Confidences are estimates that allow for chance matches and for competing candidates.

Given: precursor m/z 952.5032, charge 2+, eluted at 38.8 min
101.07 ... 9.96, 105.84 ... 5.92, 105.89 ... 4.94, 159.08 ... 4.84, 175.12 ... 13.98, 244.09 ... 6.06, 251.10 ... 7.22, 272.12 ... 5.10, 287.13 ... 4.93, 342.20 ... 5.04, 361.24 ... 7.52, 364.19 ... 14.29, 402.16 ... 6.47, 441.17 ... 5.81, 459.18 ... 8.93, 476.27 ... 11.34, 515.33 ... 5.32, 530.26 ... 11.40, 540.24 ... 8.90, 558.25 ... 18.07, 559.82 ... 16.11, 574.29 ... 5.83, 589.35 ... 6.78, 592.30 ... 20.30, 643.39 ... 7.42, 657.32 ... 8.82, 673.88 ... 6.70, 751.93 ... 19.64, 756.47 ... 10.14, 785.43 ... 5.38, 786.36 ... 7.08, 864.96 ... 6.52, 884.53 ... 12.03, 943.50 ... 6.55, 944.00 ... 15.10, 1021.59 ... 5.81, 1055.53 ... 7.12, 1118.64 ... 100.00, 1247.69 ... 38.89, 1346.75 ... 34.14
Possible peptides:
1) SAQDGVVEPHQLQQLVR | 99%
Mods: none | Elemental formula: C81H134N26O27 | Monoisotopic mass: 1902.9912 Da | Precursor mass error: +0.4 ppm | Cleavages seen: 13 of 16 | Source protein: Ribonuclease J (rnj, D6BA17) | Location: 521-537 | Species: Streptomyces albidoflavus | Neutral mass: 1902.992 Da | Stretches of unproven order: S1-A2, Q14-V16
Annotation:
y1 +R: 175.12
y4 +QLV: 515.33
y5 +Q: 643.39
y6 +L: 756.47
y7 +Q: 884.53
y8 +H: 1021.59
y9 +P: 1118.64
y9^2: 559.82
y10 +E: 1247.69
y11 +V: 1346.75
y11^2: 673.88
y13^2 +GV: 751.93
b2 +SA: 159.08
b3 +Q: 287.13
b4 +D: 402.16
b5 +G: 459.18
b6 +V: 558.25
b7 +V: 657.32
b8 +E: 786.36
y15-NH3^2: 864.96
b5-H2O: 441.17
b6-H2O: 540.24
a6: 530.26
prec-H2O^2: 943.50
prec-NH3^2: 944.00
QD internal: 244.09
DGV internal: 272.12
immonium Q: 101.07

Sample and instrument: Digestion of the proteins employed trypsin. Acquisition details: instrument Orbitrap Exploris 480, fragmentation HCD.